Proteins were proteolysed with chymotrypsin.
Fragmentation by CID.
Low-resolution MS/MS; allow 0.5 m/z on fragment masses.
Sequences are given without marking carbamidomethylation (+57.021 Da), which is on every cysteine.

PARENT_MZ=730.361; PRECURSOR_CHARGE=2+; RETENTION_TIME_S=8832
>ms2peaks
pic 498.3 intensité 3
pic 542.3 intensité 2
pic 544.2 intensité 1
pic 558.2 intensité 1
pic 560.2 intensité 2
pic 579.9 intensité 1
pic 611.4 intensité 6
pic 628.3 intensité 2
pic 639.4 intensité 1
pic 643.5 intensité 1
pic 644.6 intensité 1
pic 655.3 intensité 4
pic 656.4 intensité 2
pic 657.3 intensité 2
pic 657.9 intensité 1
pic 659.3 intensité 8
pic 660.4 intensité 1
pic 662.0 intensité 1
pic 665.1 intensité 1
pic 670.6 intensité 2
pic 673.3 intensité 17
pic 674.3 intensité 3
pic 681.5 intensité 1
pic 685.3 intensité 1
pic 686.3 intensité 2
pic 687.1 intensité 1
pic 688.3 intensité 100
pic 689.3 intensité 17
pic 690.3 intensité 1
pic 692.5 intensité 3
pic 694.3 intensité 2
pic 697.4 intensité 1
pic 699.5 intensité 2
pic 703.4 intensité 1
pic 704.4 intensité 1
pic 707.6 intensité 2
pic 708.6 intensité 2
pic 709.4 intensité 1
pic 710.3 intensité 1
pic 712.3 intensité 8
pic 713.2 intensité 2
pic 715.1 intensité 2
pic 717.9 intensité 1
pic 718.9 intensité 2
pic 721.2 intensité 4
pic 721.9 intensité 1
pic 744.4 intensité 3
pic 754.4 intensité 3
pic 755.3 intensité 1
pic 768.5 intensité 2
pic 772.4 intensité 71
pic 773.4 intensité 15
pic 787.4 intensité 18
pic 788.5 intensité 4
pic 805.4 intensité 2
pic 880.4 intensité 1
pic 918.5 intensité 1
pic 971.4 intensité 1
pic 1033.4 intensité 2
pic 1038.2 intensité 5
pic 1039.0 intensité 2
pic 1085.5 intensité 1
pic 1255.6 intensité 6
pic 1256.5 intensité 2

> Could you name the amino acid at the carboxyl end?
Tryptophan, symbol W.

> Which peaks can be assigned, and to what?
  688.3 y6
  787.4 y7
  673.3 b6
  772.4 b7
  1255.6 b12
  655.3 b6-H2O
  754.4 b7-H2O
  744.4 a7
  656.4 b6-H2O 13C
  674.3 b6 13C
  689.3 y6 13C
  755.3 b7-H2O 13C
  773.4 b7 13C
  788.5 y7 13C
  1256.5 b12 13C

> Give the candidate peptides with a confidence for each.
VIDVDMVPSEGLW [99%]

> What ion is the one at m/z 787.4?
The peak at m/z 787.4 comes from y7, that is, the last 7 residues (VPSEGLW), charge 1+.

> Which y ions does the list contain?
y6 and y7.

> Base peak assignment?
Assignment for m/z 688.3: y6, i.e. the last 6 residues (PSEGLW), charge 1+.

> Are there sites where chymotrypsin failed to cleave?
The chain stayed uncut after L12, which makes 1.